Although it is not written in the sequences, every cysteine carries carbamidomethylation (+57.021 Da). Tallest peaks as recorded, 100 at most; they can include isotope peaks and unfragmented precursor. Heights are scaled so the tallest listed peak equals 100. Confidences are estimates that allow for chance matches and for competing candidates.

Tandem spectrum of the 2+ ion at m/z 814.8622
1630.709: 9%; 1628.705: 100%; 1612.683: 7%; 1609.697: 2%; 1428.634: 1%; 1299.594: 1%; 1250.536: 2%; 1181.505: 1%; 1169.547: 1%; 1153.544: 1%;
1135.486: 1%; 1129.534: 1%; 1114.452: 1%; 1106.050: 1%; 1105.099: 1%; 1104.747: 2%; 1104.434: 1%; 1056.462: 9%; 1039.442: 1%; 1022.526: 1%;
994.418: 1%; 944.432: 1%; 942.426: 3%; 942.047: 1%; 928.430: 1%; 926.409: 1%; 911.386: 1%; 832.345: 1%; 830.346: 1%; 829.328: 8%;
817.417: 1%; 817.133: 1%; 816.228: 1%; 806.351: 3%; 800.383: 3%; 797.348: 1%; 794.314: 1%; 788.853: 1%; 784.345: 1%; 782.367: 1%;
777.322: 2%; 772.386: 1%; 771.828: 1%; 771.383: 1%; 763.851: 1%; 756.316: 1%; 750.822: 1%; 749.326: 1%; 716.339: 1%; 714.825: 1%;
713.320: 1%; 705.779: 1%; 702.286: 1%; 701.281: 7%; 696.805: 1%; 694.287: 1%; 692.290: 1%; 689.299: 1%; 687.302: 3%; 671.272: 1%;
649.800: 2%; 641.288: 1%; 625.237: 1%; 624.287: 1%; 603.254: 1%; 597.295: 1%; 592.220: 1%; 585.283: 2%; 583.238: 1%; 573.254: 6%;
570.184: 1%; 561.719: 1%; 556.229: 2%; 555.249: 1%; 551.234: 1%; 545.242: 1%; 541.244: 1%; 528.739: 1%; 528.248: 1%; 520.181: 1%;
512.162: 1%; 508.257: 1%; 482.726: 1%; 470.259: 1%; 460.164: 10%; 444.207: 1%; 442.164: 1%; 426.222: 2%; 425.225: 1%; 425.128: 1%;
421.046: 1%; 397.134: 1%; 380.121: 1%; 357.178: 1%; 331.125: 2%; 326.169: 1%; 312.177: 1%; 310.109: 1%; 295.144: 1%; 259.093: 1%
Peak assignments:
1628.705 p
460.164 b4
1056.462 y8
829.328 y6
701.281 y5
573.254 b5
942.426 y7
800.383 b7
806.351 p-NH3++
687.302 b6
426.222 y3
556.229 b5-NH3
649.800 y10++
331.125 b3
585.283 y9++
1039.442 y8-NH3
782.367 b7-H2O
1169.547 y9
541.244 y4
702.286 y5 iso1
928.430 b8
312.177 y2
442.164 b4-H2O
528.739 y8++
470.259 EINI internal
641.288 y10-NH3++
772.386 a7
555.249 b5-H2O
357.178 EIN internal
Leading candidate: SNEEINIQCDNRH
Probability correct: 0.99
Modifications: only the fixed ones
Calculated mass: 1627.7009 Da
Matched intensity: 73%
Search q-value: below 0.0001
From protein: Uncharacterized protein (SAMN05444388_111124, A0A1M5TGQ6)
Protein positions: 331-343

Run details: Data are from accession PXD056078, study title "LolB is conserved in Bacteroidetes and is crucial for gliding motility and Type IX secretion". Biological source: Flavobacterium johnsoniae. Cleaved with trypsin. Acquisition instrument: timsTOF Pro.